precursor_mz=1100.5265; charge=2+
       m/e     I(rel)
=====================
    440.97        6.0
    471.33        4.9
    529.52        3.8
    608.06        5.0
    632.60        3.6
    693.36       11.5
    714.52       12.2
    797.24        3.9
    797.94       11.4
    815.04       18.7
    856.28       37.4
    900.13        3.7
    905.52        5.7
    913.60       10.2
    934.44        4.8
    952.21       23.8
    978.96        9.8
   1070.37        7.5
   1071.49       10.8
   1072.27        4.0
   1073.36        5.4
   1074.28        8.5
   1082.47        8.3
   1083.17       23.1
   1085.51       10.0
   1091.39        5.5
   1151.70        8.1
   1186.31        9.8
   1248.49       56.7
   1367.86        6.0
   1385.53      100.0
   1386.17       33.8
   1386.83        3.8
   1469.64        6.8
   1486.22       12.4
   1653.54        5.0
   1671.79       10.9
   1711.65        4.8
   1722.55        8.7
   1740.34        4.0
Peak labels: 714.52 y7 | 900.13 y9 | 1151.70 y12 | 1248.49 y13 | 1385.53 y14 | 693.36 y14(2+) | 1711.65 y17 | 856.28 y17(2+) | 913.60 y18(2+) | 978.96 y19(2+) | 815.04 b8 | 952.21 b9 | 1186.31 b11 | 1486.22 b15 | 1671.79 b17 | 797.24 b8-18 | 797.94 b8-17 | 934.44 b9-18 | 1469.64 b15-17 | 1653.54 b17-18 | 1091.39 parent-18(2+)
Sequence: GSVMNPNDHPHGGGEGKSPIGR
Estimated confidence: secure, 99%
Modified residues: none
Formula: C90H142N32O31S
Calculated monoisotopic mass: 2199.0239 Da
Protein match: Large ribosomal subunit protein uL2 (rplB, A0A2T5IPC1)
Residues: 222-243
Species: Trichococcus patagoniensis
Residues whose order the peaks leave open: G1-V3, P6-D8, G14-E15, G16-K17, S18-R22

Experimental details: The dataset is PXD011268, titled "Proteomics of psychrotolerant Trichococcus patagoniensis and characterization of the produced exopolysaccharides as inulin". Species of origin: Trichococcus patagoniensis. Experimental condition: strain: DSM 18806T; material: cells; treatment: growth at 30 °C; extract: French press lysate, in-gel tryptic digest; fraction: gel slice c. The protease used was trypsin. Data were collected with CID fragmentation on LTQ Orbitrap. Expect fragment mass errors of up to 0.5 m/z.